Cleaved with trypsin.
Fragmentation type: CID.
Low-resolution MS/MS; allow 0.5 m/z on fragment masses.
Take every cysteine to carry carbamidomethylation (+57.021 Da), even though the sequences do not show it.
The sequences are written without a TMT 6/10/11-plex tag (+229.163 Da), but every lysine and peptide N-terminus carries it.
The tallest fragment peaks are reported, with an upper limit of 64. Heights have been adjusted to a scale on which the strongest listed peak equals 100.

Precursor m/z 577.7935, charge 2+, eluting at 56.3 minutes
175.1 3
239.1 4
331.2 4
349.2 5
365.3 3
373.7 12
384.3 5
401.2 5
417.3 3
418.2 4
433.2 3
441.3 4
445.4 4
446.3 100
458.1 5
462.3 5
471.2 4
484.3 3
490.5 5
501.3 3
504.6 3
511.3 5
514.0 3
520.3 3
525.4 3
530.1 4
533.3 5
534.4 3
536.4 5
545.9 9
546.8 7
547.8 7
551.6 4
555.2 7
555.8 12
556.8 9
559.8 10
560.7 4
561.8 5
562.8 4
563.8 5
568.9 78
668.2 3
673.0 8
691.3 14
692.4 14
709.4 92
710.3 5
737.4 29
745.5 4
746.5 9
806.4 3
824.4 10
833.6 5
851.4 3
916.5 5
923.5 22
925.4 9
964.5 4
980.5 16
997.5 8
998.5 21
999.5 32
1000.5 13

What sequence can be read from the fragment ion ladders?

Converting the precursor at m/z 577.7935 (2+) to neutral mass gives 1153.572 Da.

From a start of water plus a proton (19.018), the y ions read from the C-terminal end:
y1 175.1: +156.1 = R
y(n) 709.4: +534.3 = a gap, left open
y(n) 824.4: +115.0 = D
Subtracting the last y ion from MH+: 330.2 = T with the terminal +229.16

b series from the N-terminal end, starting value H+ (1.007):
b1 331.2: +330.2 = T with the terminal +229.16
b2 446.3: +115.1 = D
b4 737.4: +291.1 = possibly C(+57.02) + M, or Q + Y
b5 923.5: +186.1 = W
b6 980.5: +57.0 = G
What is left from the last b ion to MH+ less water: 156.1 = R

Combined: TD[gap 291.1]WGR. These steps give only the mass of each gap.

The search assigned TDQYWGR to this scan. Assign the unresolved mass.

Gap 291.1 -> QY (291.122)
Peptide mass: 1153.572 Da (calculated).

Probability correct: 95%
Identified fragments:
175.1 y1
331.2 b1
401.2 y3-NH3
446.3 b2
568.9 precursor-H2O²⁺
692.4 y5-NH3
709.4 y5
710.3 y5 isotope
737.4 b4
806.4 y6-H2O
824.4 y6
923.5 b5
980.5 b6